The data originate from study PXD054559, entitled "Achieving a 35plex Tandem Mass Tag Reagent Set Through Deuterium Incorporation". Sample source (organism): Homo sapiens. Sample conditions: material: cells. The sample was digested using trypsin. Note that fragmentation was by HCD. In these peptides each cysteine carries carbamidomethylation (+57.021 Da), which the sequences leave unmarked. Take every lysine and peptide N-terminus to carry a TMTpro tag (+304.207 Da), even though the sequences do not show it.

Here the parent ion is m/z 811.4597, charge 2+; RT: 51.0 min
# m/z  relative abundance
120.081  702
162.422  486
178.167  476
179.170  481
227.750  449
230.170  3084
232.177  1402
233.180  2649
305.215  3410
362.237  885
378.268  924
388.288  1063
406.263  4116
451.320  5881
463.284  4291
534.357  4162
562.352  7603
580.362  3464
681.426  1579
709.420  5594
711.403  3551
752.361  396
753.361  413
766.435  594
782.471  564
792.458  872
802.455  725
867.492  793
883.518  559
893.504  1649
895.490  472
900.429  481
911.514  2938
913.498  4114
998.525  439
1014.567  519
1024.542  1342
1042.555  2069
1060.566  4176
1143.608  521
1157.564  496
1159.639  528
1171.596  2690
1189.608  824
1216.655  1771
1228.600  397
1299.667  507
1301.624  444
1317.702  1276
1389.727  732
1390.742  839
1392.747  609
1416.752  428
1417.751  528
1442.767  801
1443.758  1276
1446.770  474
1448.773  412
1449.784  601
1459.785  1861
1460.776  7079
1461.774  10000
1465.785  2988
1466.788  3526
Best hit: TGVFTTMEK, confident
Modifications: only the fixed ones; Elemental formula: C60[13C]14H122N12[15N]4O21S; Monoisotopic mass: 1620.9042 Da; Precursor error: +0.4 ppm; Explained intensity: 58%; Cleavages seen: 7 of 8; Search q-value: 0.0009; From protein: Glyceraldehyde-3-phosphate dehydrogenase (GAPDH, P04406); Residues: 99-107; Taxon: Homo sapiens; Observed mass: 1620.905 Da; Order taken from the database: none
Annotated peaks: 120.081 (imm. F); 305.215 (intact tag); 378.268 (a_1+); 406.263 (b_1+); 451.320 (y_1+); 463.284 (b_2+); 534.357 (a_3+); 562.352 (b_3+); 580.362 (y_2+); 681.426 (a_4+); 709.420 (b_4+); 711.403 (y_3+); 792.458 (b_5-H2O+); 802.455 (precursor-H2O++); 883.518 (a_6+); 893.504 (b_6-H2O+); 895.490 (y_5-H2O+); 911.514 (b_6+); 913.498 (y_5+); 1014.567 (a_7+); 1024.542 (b_7-H2O+); 1042.555 (b_7+); 1060.566 (y_6+); 1143.608 (a_8+); 1159.639 (y_7+); 1171.596 (b_8+); 1216.655 (y_8+)